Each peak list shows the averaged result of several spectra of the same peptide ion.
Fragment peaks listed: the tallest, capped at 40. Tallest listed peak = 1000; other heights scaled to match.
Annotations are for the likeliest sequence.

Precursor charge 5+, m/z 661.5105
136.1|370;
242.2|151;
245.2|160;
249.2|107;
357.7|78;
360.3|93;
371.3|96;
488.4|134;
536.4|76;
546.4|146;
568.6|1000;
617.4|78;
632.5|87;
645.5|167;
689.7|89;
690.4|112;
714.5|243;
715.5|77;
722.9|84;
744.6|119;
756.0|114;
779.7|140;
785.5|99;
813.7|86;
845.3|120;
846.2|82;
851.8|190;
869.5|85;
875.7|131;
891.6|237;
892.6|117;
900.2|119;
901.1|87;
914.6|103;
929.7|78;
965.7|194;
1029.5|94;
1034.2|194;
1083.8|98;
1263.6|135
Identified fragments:
136.1	immonium Y
242.2	b(2)
357.7	y(6)(2+)
360.3	y(3)
371.3	b(3)
488.4	y(4)
617.4	y(5)
632.5	y(11)(2+)
689.7	y(18)(3+)
714.5	y(6)
715.5	y(6) isotope
722.9	y(19)(3+)
744.6	b(13)(2+)
756.0	y(20)(3+)
779.7	y(21)(3+)
785.5	y(7)
845.3	y(15)(2+)
851.8	y(23)(3+)
900.2	y(16)-H2O(2+)
914.6	y(8)
929.7	y(25)(3+)
965.7	y(17)(2+)
1029.5	y(9)
1034.2	y(18)(2+)
1083.8	y(19)(2+)
1263.6	y(11)
Putative peptide: IQEFYADTAVVHLQAGHC[Carbamidomethyl]PHDEAPEQANR
How sure: high
Modifications: carbamidomethylation on C18
Molecular formula: C142H211N43O47S
Intensity explained: 57%
Bonds covered: 19 of 28

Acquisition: In terms of species, the sample is from Zea mays. Fragmentation used: HCD. Fragment m/z values are accurate only to about 0.5.